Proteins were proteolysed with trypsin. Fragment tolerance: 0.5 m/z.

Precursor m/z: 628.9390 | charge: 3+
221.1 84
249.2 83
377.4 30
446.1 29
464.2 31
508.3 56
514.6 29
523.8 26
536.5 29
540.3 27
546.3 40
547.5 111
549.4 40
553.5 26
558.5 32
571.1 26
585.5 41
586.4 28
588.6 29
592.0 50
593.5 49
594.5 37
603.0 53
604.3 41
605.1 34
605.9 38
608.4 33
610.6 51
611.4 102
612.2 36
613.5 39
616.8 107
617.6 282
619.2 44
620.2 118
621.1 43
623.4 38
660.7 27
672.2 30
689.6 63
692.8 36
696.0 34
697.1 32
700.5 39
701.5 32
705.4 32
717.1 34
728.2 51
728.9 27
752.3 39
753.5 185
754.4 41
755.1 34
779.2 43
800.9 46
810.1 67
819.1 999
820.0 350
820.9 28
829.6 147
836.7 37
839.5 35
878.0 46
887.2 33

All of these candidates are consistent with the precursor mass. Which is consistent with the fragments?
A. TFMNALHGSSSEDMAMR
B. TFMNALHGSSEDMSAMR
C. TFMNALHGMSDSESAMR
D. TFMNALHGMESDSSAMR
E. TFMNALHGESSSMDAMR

A: TFMNALHGSSSEDMAMR. A count of matched b and y ions gives 15 for A, 12 for B, 11 for C, 10 for D and 11 for E.

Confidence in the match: 0.99
What each peak is: 221.1 -> a2, 249.2 -> b2, 508.3 -> y4, 752.3 -> y6, 753.5 -> y14^2, 819.1 -> y15^2, 839.5 -> y7